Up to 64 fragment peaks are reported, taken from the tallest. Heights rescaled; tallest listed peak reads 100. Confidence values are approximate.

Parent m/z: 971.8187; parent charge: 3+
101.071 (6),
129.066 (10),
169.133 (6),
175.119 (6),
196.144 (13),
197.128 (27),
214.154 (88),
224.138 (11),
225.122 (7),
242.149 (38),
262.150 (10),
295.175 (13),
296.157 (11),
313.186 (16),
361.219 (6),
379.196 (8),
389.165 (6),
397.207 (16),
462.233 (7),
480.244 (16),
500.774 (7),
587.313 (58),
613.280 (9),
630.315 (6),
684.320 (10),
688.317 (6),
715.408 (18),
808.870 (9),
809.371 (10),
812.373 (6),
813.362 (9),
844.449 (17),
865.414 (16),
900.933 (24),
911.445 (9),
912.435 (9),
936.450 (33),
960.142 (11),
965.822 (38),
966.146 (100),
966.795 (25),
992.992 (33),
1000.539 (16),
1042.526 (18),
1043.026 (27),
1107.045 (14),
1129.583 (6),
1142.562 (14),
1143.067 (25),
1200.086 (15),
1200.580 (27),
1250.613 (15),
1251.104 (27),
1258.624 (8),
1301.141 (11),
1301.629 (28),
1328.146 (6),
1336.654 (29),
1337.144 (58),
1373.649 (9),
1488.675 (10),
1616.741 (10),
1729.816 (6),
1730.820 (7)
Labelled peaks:
101.071,a1
175.119,y1
214.154,a2
224.138,b2-H2O
225.122,b2-NH3
242.149,b2
262.150,y2
295.175,b3-H2O
296.157,b3-NH3
313.186,b3
361.219,y3
389.165,int ATTD
397.207,b4-NH3
500.774,y9++
587.313,y5
613.280,b6-NH3
684.320,b7-NH3
715.408,y6
808.870,y14++
809.371,y14++ iso1
812.373,b8-H2O
813.362,b8-NH3
844.449,y7
865.414,y15++
900.933,y16++
911.445,b9-H2O
912.435,b9-NH3
936.450,y17++
966.146,p-NH3+++
992.992,y18++
1000.539,y9
1107.045,y20++
1129.583,y10
1142.562,y21++
1143.067,y21++ iso1
1200.086,y22++
1200.580,y22++ iso1
1250.613,y23++
1251.104,y23++ iso1
1258.624,y11
1336.654,y25++
1337.144,y25++ iso1
1373.649,y12
1488.675,y13
1616.741,y14
1729.816,y15
1730.820,y15 iso1
Likeliest peptide: QIATTDAEVLAALQDDEEGVEKPEVSR (prob. 0.99)
Molecular formula: C122H201N33O49
Calculated monoisotopic mass: 2912.4251 Da
Mass error: +3.1 ppm
Bond coverage: 22 of 26
Protein match: Uncharacterized protein (AXG93_2381s1380, A0A176VQ56)
Observed mass: 2912.434 Da
Order not shown by the fragments: Q1-I2, E8-V9, G19-V20, P23-E24

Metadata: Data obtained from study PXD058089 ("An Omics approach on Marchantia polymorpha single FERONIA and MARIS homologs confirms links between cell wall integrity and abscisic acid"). organism=Marchantia polymorpha. Proteins were digested with trypsin. Spectra were recorded on Q Exactive Plus using HCD fragmentation.